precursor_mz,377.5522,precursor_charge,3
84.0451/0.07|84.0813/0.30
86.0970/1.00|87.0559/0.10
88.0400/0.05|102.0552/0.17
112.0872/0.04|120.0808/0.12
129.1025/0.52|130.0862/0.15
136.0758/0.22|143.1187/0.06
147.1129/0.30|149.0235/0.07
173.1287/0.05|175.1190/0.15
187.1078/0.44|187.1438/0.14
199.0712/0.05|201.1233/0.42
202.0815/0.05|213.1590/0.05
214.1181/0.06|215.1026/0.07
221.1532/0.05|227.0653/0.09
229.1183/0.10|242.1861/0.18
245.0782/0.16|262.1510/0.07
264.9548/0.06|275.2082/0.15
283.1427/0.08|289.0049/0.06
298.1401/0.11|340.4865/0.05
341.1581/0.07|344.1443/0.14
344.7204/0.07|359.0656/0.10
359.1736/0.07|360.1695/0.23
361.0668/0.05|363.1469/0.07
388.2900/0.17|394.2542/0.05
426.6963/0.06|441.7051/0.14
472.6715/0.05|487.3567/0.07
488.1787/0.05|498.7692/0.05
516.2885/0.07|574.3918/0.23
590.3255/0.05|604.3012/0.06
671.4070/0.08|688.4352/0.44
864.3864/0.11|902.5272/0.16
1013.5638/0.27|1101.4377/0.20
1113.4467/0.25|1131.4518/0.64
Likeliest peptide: VEDVNSVLKK
Reliability: very high
Next best: -
Theoretical neutral mass: 1129.6343 Da
Precursor error: +0.4 ppm
Matched intensity: 52%
Bonds covered: 9 of 9
Species: Flavobacterium johnsoniae
Measured neutral mass: 1129.635 Da
Fragment assignments:
84.0451/0.07 "imm E-18"|84.0813/0.30 "imm K-17"
86.0970/1.00 "imm L/I"|87.0559/0.10 "imm N"
88.0400/0.05 "imm D"|102.0552/0.17 "imm E"
112.0872/0.04 "?"|120.0808/0.12 "?"
129.1025/0.52 "y1-18"|130.0862/0.15 "y1-17"
136.0758/0.22 "?"|143.1187/0.06 "?"
147.1129/0.30 "y1"|149.0235/0.07 "?"
173.1287/0.05 "?"|175.1190/0.15 "?"
187.1078/0.44 "?"|187.1438/0.14 "?"
199.0712/0.05 "?"|201.1233/0.42 "a2"
202.0815/0.05 "?"|213.1590/0.05 "?"
214.1181/0.06 "?"|215.1026/0.07 "?"
221.1532/0.05 "?"|227.0653/0.09 "?"
229.1183/0.10 "b2"|242.1861/0.18 "?"
245.0782/0.16 "?"|262.1510/0.07 "?"
264.9548/0.06 "?"|275.2082/0.15 "y2"
283.1427/0.08 "?"|289.0049/0.06 "?"
298.1401/0.11 "?"|340.4865/0.05 "?"
341.1581/0.07 "?"|344.1443/0.14 "b3"
344.7204/0.07 "y6^2"|359.0656/0.10 "?"
359.1736/0.07 "?"|360.1695/0.23 "?"
361.0668/0.05 "?"|363.1469/0.07 "?"
388.2900/0.17 "y3"|394.2542/0.05 "y7^2"
426.6963/0.06 "?"|441.7051/0.14 "?"
472.6715/0.05 "?"|487.3567/0.07 "y4"
488.1787/0.05 "?"|498.7692/0.05 "?"
516.2885/0.07 "y9^2"|574.3918/0.23 "y5"
590.3255/0.05 "?"|604.3012/0.06 "?"
671.4070/0.08 "y6-17"|688.4352/0.44 "y6"
864.3864/0.11 "?"|902.5272/0.16 "y8"
1013.5638/0.27 "y9-18"|1101.4377/0.20 "?"
1113.4467/0.25 "?"|1131.4518/0.64 "?"

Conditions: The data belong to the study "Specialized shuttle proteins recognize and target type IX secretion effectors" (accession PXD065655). The sample material stems from Flavobacterium johnsoniae. Recorded for this sample: strain: CJ1827 (streptomycin-resistant derivative of ATCC 17061); material: cell lysate; medium: Casitone Yeast Extract (CYE); extract: anti-GFP co-immunoprecipitation after DSSO cross-linking. Protease: trypsin. The data come from Q Exactive Plus. Fragments with a clear isotope pattern were recalculated as singly charged ions.